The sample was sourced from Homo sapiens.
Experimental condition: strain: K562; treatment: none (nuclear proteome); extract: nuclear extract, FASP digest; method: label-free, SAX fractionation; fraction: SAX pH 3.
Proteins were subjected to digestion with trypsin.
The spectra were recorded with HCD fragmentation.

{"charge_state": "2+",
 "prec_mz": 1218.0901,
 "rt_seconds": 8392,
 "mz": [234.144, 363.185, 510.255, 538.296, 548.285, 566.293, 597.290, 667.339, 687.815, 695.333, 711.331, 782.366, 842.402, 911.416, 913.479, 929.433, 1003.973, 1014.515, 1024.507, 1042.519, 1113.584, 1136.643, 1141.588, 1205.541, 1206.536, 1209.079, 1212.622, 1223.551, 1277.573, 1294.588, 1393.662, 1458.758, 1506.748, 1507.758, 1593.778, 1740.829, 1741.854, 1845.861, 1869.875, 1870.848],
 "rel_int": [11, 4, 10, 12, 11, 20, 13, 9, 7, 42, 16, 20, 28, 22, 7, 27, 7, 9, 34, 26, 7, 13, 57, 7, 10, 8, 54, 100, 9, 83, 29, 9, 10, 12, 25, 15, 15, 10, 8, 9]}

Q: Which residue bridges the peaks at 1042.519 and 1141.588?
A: Gap: 99.069 | Match: valine (V) | Residue mass: 99.068

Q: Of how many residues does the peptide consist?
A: Residues: 22.

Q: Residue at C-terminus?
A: That is lysine (K).

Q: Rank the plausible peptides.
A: LDLSHEFSLVAPNTEANSFESK
Certainty: confident, 99%

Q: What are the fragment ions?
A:
m/z 1223.551: y11
m/z 1294.588: y12
m/z 1141.588: b10
m/z 1212.622: b11
m/z 695.333: b6
m/z 1024.507: b9-H2O
m/z 1393.662: y13
m/z 842.402: b7
m/z 929.433: b8
m/z 1042.519: b9
m/z 1593.778: y15
m/z 911.416: y8
m/z 782.366: y7
m/z 566.293: b5
m/z 711.331: y6
m/z 1740.829: y16
m/z 597.290: y5
m/z 538.296: a5
m/z 1507.758: y14 13C
m/z 548.285: b5-H2O
m/z 234.144: y2
m/z 1506.748: y14
m/z 1206.536: y11-NH3
m/z 510.255: y4
m/z 667.339: a6
m/z 1277.573: y12-NH3
m/z 1869.875: y17
m/z 1209.079: precursor-H2O^2
m/z 1003.973: y18^2
m/z 1205.541: y11-H2O
m/z 1113.584: a10
m/z 363.185: y3

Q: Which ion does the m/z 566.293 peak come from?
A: You are looking at b5 at m/z 566.293, which corresponds to the first 5 residues (LDLSH), charge 1+.

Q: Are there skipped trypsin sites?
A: No.

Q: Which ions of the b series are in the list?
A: b5, b6, b7, b8, b9, b10 and b11.